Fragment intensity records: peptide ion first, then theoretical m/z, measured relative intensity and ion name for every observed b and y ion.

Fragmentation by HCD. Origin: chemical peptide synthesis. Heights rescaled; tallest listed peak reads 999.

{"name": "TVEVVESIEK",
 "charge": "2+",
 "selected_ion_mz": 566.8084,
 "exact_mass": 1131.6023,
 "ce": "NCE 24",
 "masses": [147.113,201.123,276.155,330.166,352.695,389.239,429.234,466.750,476.271,516.285,528.303,605.314,657.345,704.383,803.451,932.494,1031.562],
 "heights": [20,569,20,180,30,20,70,30,70,20,20,130,10,260,240,999,10],
 "ion": ["y1","b2","y2","b3","y6(2+)","y3","b4","y8(2+)","y4","y9(2+)","b5","y5","b6","y6","y7","y8","y9"]}

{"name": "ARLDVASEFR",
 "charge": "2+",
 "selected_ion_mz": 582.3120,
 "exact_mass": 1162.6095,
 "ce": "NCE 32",
 "masses": [175.119,228.146,305.153,322.187,341.230,456.257,546.793,555.325,609.299,626.362,708.367,713.394,823.394,842.437,936.479,989.505],
 "heights": [310,100,160,999,50,480,50,80,230,110,539,120,290,909,450,140],
 "ion": ["y1","b2","y5(2+)","y2","b3","b4","y9(2+)","b5","y5","b6","y6","b7","y7","b8","y8","b9"]}

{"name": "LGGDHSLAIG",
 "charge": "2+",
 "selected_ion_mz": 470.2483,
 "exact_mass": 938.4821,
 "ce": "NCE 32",
 "masses": [171.113,189.123,284.130,340.672,376.190,480.220,567.252,680.336,751.373,826.405],
 "heights": [20,200,20,20,10,50,160,210,999,20],
 "ion": ["b2","y2","b6(2+)","b7(2+)","b8(2+)","b5","b6","b7","b8","y9"]}

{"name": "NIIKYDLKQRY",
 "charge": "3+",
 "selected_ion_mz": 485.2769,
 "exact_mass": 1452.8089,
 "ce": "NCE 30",
 "masses": [228.134,297.672,338.182,341.218,354.214,411.727,466.241,493.259,557.306,594.336,613.848,670.390,707.420,747.404,822.447,985.510],
 "heights": [230,110,30,70,719,40,350,190,440,170,999,130,80,160,130,230],
 "ion": ["b2","y4(2+)","y2","b3","y5(2+)","y6(2+)","y3","y7(2+)","y8(2+)","y4","y9(2+)","y10(2+)","y5","b6","y6","y7"]}

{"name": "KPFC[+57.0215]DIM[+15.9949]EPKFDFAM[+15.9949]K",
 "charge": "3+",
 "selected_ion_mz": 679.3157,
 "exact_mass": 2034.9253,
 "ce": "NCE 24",
 "masses": [147.113,226.155,294.148,365.185,373.223,454.704,500.252,512.254,519.225,567.752,627.281,631.799,638.291,648.281,694.833,705.333,752.347,761.365,762.847,774.349,832.362,836.381,871.899,902.444,905.896,908.400,945.417,954.422,999.497,1037.443,1128.539],
 "heights": [229,395,167,62,42,62,750,375,42,42,62,42,62,250,354,62,83,83,541,187,229,187,375,62,520,125,250,999,167,395,42],
 "ion": ["y1","b2","y2","y3","b3","b7(2+)","y8(2+)","y4","b8(2+)","b9(2+)","y5","b10(2+)","y10(2+)","b5","y11(2+)","b11(2+)","y12(2+)","b6","b12(2+)","y6","y13(2+)","b13(2+)","b14(2+)","y7","y14(2+)","b7","b15(2+)","y15(2+)","y8","b8","y9"]}

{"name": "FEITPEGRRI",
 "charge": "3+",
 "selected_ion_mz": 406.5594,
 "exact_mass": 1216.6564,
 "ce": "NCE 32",
 "masses": [132.102,251.166,277.118,288.203,364.214,414.738,471.280,501.326,535.801,727.421,828.469],
 "heights": [20,140,170,40,360,859,999,30,649,160,30],
 "ion": ["y1","y4(2+)","b2","y2","y6(2+)","y7(2+)","y8(2+)","y4","y9(2+)","y6","y7"]}

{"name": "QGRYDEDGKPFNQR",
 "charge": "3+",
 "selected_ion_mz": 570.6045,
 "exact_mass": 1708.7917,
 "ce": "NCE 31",
 "masses": [175.119,186.087,331.174,395.222,417.220,423.733,481.246,525.236,545.767,564.289,573.762,620.279,661.342,749.321,864.348,921.370,961.485,1049.465],
 "heights": [50,10,310,20,50,90,20,60,30,110,20,80,999,50,220,180,10,80],
 "ion": ["y1","b2","y5(2+)","y6(2+)","y3","y7(2+)","y8(2+)","b9(2+)","y9(2+)","y4","b10(2+)","b5","y5","b6","b7","b8","y8","b9"]}

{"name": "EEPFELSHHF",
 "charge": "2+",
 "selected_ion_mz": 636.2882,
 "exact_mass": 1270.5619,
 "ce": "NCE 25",
 "masses": [166.086,259.092,303.145,440.204,507.246,527.236,553.749,571.767,640.320,769.363,916.431,1013.484],
 "heights": [40,100,50,30,999,80,20,20,100,120,80,240],
 "ion": ["y1","b2","y2","y3","y8(2+)","y4","b9(2+)","y9(2+)","y5","y6","y7","y8"]}

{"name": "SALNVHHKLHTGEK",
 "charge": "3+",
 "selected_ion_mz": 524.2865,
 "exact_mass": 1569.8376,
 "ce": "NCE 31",
 "masses": [147.113,159.076,272.160,286.145,333.177,386.203,406.735,434.225,444.246,475.264,485.272,500.788,543.794,569.317,571.283,593.328,619.841,622.331,648.352,650.349,684.367,706.891,712.873,742.410,759.390,812.462,949.521,1086.580],
 "heights": [130,290,60,20,70,50,40,110,40,130,40,40,290,20,90,180,20,30,40,549,70,999,160,150,30,80,80,30],
 "ion": ["y1","b2","b3","y5(2+)","y3","b4","y7(2+)","y4","b8(2+)","y8(2+)","b5","b9(2+)","y9(2+)","b10(2+)","y5","y10(2+)","b11(2+)","b6","b12(2+)","y11(2+)","y6","y12(2+)","b13(2+)","y13(2+)","b7","y7","y8","y9"]}

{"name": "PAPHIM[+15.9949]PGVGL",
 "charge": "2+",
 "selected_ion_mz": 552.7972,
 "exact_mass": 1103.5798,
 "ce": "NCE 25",
 "masses": [132.102,169.097,189.123,288.192,332.168,403.209,409.205,442.266,458.739,487.250,516.293,589.301,663.328,702.385,817.403,916.471,936.497,973.492,1007.534],
 "heights": [200,190,669,60,30,140,759,809,999,629,240,180,709,40,250,759,260,260,40],
 "ion": ["y1","b2","y2","y3","b6(2+)","b4","b8(2+)","y5","b9(2+)","b10(2+)","b5","y6","b6","y7","b8","b9","y9","b10","y10"]}

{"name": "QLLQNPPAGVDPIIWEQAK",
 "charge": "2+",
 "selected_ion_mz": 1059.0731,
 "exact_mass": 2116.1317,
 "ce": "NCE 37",
 "masses": [147.113,218.150,242.150,346.208,355.234,475.251,483.293,597.336,661.330,760.909,774.414,984.551,1018.568,1099.578,1255.668,1326.705,1423.758,1520.811],
 "heights": [153,180,943,222,611,305,139,69,680,319,319,999,83,180,97,97,153,278],
 "ion": ["y1","y2","b2","y3","b3","y4","b4","b5","y5","y14(2+)","y6","y8","b10","y9","y11","y12","y13","y14"]}

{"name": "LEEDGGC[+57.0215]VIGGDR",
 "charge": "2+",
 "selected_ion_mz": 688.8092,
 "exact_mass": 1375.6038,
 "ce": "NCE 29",
 "masses": [175.119,243.134,290.146,347.167,372.177,404.189,487.203,503.225,517.273,544.225,567.746,601.246,616.341,632.267,761.277,776.372,833.393,860.345,890.415,1005.442,1134.484,1263.527],
 "heights": [140,729,30,110,90,889,70,10,599,10,40,20,280,30,20,190,240,50,649,649,999,150],
 "ion": ["y1","b2","y2","y3","b3","y4","b4","y10(2+)","y5","b5","y11(2+)","b6","y6","y12(2+)","b7","y7","y8","b8","y9","y10","y11","y12"]}

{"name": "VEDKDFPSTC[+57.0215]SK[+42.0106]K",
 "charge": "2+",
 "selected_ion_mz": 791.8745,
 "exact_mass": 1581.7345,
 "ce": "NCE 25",
 "masses": [147.113,344.145,404.250,472.240,564.281,587.267,620.306,665.329,677.819,718.822,734.336,742.340,752.361,831.388,849.413,996.482,1111.509,1354.631,1436.636],
 "heights": [40,40,60,140,30,320,300,40,909,30,589,170,90,40,999,420,430,60,60],
 "ion": ["y1","b3","y3","b4","y4","b5","y10(2+)","y5","y11(2+)","b12(2+)","b6","y12(2+)","y6","b7","y7","y8","y9","y11","b12"]}

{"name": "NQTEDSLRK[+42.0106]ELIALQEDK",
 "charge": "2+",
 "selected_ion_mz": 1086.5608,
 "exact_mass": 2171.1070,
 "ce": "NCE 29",
 "masses": [147.113,243.109,262.140,391.182,519.241,588.226,622.299,632.325,678.841,703.362,735.383,770.902,792.951,816.446,827.444,850.465,929.530,944.443,965.510,1058.573,1114.549,1243.591,1356.675,1469.759,1540.797,1584.896,1653.881,1910.982],
 "heights": [180,280,440,400,490,110,370,579,280,999,180,110,320,200,40,40,140,100,80,40,110,210,230,639,370,30,280,40],
 "ion": ["y1","b2","y2","y3","y4","b5","b10(2+)","y5","b11(2+)","y6","b12(2+)","b13(2+)","y13(2+)","y7","b14(2+)","y14(2+)","y8","b8","y16(2+)","y9","b9","b10","b11","b12","b13","y13","b14","b16"]}